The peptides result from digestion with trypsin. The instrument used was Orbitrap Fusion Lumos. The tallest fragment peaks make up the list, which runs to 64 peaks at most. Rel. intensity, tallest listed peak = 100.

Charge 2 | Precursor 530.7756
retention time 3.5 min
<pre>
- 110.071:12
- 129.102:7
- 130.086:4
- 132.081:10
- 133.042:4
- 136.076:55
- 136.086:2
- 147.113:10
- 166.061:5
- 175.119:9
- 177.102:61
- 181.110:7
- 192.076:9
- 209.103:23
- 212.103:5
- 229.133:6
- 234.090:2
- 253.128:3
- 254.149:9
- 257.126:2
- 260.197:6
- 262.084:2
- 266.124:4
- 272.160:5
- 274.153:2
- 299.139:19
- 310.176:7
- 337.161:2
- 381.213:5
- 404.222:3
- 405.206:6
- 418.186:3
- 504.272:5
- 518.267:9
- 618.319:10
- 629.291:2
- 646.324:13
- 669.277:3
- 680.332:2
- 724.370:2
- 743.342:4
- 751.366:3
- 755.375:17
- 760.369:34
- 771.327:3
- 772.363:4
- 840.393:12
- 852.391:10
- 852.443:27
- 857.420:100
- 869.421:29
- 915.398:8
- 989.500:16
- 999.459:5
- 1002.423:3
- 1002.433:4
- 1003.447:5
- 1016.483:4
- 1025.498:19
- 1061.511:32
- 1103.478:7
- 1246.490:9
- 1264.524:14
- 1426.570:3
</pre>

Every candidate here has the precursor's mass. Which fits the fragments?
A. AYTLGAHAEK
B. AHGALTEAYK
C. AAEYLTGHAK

Option B. Matched b and y ions by option: 2 for A, 10 for B and 2 for C.

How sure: 0.99
Fragment annotation: {"y1": 147.113, "y2": 310.176, "y3": 381.213, "y8": 852.443, "y9": 989.500, "b2": 209.103, "b3": 266.124, "b4": 337.161, "b7": 680.332, "b8": 751.366, "y1-H2O": 129.102, "y1-NH3": 130.086, "a2": 181.110, "Imm-H": 110.071, "Imm-Y": 136.076}